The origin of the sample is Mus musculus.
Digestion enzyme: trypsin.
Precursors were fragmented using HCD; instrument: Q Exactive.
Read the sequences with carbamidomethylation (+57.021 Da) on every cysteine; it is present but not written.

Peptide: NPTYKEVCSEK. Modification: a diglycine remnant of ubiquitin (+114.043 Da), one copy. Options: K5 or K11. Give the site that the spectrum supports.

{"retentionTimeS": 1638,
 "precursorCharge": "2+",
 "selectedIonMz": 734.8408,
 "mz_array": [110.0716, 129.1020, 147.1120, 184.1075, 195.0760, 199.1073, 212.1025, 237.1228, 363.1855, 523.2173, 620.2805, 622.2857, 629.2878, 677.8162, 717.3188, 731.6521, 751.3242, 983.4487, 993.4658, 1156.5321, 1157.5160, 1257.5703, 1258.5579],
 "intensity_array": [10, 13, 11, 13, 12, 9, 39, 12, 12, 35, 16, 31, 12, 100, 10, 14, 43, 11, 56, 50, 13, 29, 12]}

It is K5, and not K11, that fits y4 at 523.2173, y5 at 622.2857 and y6 at 751.3242. The modification lies on K5, hence NPTYK[GG]EVCSEK.

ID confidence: firm, 99%
Identified fragments:
- 129.10: y1-H2O
- 147.11: y1
- 184.11: a2
- 195.08: b2-NH3
- 199.11: int(PT)
- 212.10: b2
- 363.19: y3
- 523.22: y4
- 620.28: y9-H2O^2
- 622.29: y5
- 629.29: y9^2
- 677.82: y10^2
- 751.32: y6
- 993.47: y7
- 1156.53: y8
- 1257.57: y9